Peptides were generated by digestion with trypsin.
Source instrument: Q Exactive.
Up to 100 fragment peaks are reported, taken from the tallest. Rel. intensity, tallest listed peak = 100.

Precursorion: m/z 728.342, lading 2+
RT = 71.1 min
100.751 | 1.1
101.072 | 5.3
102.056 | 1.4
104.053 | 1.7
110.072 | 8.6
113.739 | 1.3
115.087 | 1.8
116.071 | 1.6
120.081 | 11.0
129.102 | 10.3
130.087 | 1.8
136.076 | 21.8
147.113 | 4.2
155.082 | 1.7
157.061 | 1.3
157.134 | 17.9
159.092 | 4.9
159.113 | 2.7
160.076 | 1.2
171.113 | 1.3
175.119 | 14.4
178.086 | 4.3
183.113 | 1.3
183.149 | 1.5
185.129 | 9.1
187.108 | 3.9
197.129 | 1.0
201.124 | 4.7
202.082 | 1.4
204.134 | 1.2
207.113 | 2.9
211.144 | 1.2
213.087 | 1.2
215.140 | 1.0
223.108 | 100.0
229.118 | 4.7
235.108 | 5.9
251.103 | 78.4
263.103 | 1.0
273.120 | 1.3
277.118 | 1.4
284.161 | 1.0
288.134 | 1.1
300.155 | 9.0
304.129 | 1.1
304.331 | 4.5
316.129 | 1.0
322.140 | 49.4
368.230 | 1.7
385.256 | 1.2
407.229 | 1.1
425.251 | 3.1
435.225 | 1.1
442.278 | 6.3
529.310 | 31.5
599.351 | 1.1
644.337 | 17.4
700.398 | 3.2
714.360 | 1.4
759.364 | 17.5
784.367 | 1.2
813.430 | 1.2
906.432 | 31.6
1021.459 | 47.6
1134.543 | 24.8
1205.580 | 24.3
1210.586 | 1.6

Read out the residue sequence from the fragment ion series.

The 2+ precursor at m/z 728.342 corresponds to a neutral mass of 1454.669 Da.

Reading from the C-terminal end, the y series starts at water plus a proton (19.018):
y1 175.119: +156.101 = R
y3 385.256: +210.137 = a gap that fits L/I + P (order open)
y4 442.278: +57.022 = G
y5 529.310: +87.032 = S
y6 644.337: +115.027 = D
y7 759.364: +115.027 = D
y8 906.432: +147.068 = F
y9 1021.459: +115.027 = D
y10 1134.543: +113.084 = L/I
y11 1205.580: +71.037 = A
Whole peptide (MH+) minus the last y ion: 250.10 = a gap that fits S + Y (order open)

b series (read from the N-terminus; start 1.007, a proton):
b2 251.103: +250.096 = a gap that fits S + Y (order open)
b3 322.140: +71.037 = A
b4 435.225: +113.085 = L/I

So far the sequence reads [250.096]ALDFDDSG[210.137]R, with masses in place of the unread parts. Any L could be I.

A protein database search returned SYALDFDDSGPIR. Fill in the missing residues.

Gap 250.096 -> SY (250.095)
Gap 210.137 -> PI (210.137)
Peptide mass: 1454.668 Da (calculated).

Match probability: 0.99
Peak annotations: 175.119 [y1 +R], 385.256 [y3 +PI], 442.278 [y4 +G], 529.310 [y5 +S], 644.337 [y6 +D], 759.364 [y7 +D], 906.432 [y8 +F], 1021.459 [y9 +D], 1134.543 [y10 +L], 1205.580 [y11 +A], 251.103 [b2 +SY], 322.140 [b3 +A], 435.225 [b4 +L], 368.230 [y3-NH3], 425.251 [y4-NH3], 304.129 [b3-H2O], 223.108 [a2], 407.229 [a4], 155.082 [int(GP)], 157.134 [int(AL-CO)], 183.149 [int(PI-CO)], 185.129 [int(AL)], 201.124 [int(LD-CO)], 207.113 [int(YA-CO)], 211.144 [int(PI)], 229.118 [int(LD)], 235.108 [int(YA)], 263.103 [int(DF)], 300.155 [int(ALD)], 120.081 [imm. F], 136.076 [imm. Y]